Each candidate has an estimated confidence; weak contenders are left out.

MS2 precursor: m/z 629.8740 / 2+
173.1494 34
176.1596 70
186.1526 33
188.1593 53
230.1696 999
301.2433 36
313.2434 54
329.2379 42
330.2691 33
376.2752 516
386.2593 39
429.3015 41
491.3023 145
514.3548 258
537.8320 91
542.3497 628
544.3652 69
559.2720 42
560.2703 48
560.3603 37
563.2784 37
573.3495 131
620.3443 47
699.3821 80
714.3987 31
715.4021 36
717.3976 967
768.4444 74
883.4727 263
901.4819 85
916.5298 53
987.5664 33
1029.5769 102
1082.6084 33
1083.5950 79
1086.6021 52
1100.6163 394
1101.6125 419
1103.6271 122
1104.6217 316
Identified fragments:
| m/z | ion |
|---|---|
| 376.2752 | y1 +K(tmt) |
| 491.3023 | y2 +D |
| 620.3443 | y3 +E |
| 717.3976 | y4 +P |
| 537.8320 | y5(2+) +K(tmt) |
| 573.3495 | y6(2+) +A |
| 542.3497 | b3 +(ac)-AAK(tmt) |
| 768.4444 | b5 +PE |
| 883.4727 | b6 +D |
| 699.3821 | y4-18 |
| 514.3548 | a3 |
| 429.3015 | internal AK(tmt) |
| 230.1696 | tag ion |
Call: (ac)-AAK(tmt)PEDK(tmt)
ID confidence: very strong
PTMs: acetylation on the N-terminus, a TMT 6/10/11-plex tag on K3 and a TMT 6/10/11-plex tag on K7
Formula: C50[13C]8H97N11[15N]2O17
Explained intensity: 64%
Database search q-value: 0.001
Organism: Drosophila melanogaster
Precursor neutral mass: 1257.733 Da
Stretches of unproven order: none

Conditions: Sample source (organism): Drosophila melanogaster. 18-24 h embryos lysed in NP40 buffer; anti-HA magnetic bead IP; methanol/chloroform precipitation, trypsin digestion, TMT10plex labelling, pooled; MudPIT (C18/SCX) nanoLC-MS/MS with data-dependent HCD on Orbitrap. Conditions of this sample: material: embryos; time: 18-24 h after egg laying; extract: anti-HA immunoprecipitation; mixed conditions: BRWD3-HA IP and Oregon-R control IP, 3 replicates each. Proteolysis: trypsin. Fragmentation was carried out by HCD, with Orbitrap Fusion as the instrument.